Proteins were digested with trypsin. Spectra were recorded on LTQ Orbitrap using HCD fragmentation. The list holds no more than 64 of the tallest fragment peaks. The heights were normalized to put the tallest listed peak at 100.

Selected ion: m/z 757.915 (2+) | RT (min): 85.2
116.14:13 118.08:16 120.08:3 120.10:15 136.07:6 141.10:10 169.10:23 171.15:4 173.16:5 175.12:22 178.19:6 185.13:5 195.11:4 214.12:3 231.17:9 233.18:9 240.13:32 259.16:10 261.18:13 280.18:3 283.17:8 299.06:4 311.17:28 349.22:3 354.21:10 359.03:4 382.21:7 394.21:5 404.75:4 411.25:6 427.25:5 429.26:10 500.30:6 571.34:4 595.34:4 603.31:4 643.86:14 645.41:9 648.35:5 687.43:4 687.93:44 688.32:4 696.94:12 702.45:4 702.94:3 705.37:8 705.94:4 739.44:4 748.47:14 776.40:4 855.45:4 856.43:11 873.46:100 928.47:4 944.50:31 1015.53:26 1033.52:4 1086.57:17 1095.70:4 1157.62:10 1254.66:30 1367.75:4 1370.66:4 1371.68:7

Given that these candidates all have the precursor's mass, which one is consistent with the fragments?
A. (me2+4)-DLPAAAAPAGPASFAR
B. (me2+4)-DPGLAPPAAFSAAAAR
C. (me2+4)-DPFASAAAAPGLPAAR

A, i.e. (me2+4)-DLPAAAAPAGPASFAR.

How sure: fairly confident
What each peak is:
m/z 120.08: imm(F)
m/z 120.10: a1
m/z 141.10: internal PA-CO
m/z 169.10: internal PA
m/z 175.12: y1
m/z 214.12: internal AAA
m/z 233.18: a2
m/z 240.13: internal PAA
m/z 261.18: b2
m/z 311.17: internal PAAA
m/z 382.21: internal PAAAA
m/z 394.21: internal PAGPA
m/z 411.25: b4-H2O
m/z 429.26: b4
m/z 500.30: b5
m/z 571.34: b6
m/z 648.35: y6
m/z 705.37: y7
m/z 739.44: b8
m/z 776.40: y8
m/z 855.45: y9-H2O
m/z 856.43: y9-NH3
m/z 873.46: y9
m/z 944.50: y10
m/z 1015.53: y11
m/z 1086.57: y12
m/z 1157.62: y13
m/z 1254.66: y14
m/z 1367.75: y15